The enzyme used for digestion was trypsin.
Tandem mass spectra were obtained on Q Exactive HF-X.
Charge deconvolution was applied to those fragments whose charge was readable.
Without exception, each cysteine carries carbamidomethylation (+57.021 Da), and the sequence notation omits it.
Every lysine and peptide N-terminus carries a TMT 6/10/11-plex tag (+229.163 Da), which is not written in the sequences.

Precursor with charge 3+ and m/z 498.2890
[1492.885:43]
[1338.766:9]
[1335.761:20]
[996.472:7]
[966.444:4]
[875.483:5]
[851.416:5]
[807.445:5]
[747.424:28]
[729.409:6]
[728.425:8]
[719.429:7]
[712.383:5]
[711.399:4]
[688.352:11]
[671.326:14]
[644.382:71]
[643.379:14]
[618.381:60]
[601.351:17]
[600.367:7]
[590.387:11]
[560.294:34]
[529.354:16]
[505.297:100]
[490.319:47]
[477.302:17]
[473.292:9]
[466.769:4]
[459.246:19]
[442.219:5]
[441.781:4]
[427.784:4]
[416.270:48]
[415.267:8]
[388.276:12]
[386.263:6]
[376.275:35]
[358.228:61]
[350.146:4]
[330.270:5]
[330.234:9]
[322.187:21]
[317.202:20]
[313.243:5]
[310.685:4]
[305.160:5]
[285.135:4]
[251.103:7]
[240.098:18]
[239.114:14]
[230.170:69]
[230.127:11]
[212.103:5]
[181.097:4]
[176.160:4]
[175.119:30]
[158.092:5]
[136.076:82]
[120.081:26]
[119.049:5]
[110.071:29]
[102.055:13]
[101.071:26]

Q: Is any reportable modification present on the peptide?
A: The answer is no.

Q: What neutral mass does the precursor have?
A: Evaluating 3 × (m/z − 1.00728) gives 1491.845 Da.

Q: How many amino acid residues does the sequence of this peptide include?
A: 8 residues long.

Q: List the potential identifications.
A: QFLEQQNK
Probability correct: 0.99

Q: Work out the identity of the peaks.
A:
| m/z | ion |
|---|---|
| 376.275 | y1 +K |
| 490.319 | y2 +N |
| 358.228 | b1 +Q |
| 505.297 | b2 +F |
| 618.381 | b3 +L |
| 747.424 | b4 +E |
| 875.483 | b5 +Q |
| 473.292 | y2-NH3 |
| 728.425 | y4-H2O |
| 600.367 | b3-H2O |
| 601.351 | b3-NH3 |
| 729.409 | b4-H2O |
| 330.234 | a1 |
| 477.302 | a2 |
| 590.387 | a3 |
| 719.429 | a4 |
| 101.071 | imm(Q) |
| 102.055 | imm(E) |
| 120.081 | imm(F) |
| 230.170 | whole tag |

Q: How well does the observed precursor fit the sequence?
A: The mass error is 0.0 ppm, as the calculated m/z is 498.2890.